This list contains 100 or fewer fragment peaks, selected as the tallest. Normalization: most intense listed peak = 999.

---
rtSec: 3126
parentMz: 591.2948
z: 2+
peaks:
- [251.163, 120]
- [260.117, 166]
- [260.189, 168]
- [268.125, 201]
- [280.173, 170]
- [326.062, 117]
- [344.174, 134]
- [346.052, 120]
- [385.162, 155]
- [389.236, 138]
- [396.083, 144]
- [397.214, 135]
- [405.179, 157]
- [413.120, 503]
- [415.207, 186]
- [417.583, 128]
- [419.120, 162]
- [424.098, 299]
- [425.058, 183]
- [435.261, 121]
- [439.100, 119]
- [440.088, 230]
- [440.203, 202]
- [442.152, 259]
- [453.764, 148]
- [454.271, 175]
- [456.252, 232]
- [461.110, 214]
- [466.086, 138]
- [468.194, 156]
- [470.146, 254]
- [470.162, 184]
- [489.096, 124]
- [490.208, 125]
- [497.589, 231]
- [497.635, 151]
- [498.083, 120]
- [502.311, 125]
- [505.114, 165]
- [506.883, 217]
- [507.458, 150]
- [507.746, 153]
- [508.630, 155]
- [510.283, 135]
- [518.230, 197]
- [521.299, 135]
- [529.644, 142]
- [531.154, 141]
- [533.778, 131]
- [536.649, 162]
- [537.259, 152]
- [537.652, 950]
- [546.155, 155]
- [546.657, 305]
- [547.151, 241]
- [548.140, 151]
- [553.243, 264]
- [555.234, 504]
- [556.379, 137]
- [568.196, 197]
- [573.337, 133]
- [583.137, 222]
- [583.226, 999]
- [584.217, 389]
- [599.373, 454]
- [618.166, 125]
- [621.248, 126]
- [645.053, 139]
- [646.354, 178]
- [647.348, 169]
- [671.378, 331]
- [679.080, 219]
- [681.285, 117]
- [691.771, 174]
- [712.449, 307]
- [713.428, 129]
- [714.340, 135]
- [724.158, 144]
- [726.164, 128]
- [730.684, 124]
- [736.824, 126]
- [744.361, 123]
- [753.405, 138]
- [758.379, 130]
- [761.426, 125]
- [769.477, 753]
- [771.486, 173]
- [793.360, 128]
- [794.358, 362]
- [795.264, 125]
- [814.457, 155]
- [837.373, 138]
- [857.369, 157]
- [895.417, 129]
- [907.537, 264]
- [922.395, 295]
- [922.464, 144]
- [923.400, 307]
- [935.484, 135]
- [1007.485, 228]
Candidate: DC(+57.02)HGLPIEIK
Assignment confidence: 98%
Mods: carbamidomethylation on C2
Calculated mass: 1180.5910 Da
Precursor error: -13.5 ppm
Intensity explained: 24%
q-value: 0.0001
Specificity: one end was not made by the enzyme
Order not fixed by the main ion series: P6-I7, I9-K10
Fragment annotation: 389.236 y3, 599.373 y5, 712.449 y6, 769.477 y7, 453.764 y8²⁺, 533.778 y9²⁺, 413.120 b3, 470.146 b4, 583.226 b5, 793.360 b7, 922.395 b8, 555.234 a5, 923.400 b8+i

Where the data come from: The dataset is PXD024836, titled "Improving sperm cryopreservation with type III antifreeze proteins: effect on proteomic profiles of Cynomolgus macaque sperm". The sample: organism: Macaca fascicularis; material: sperm. enzyme=trypsin. Data were collected on timsTOF Pro.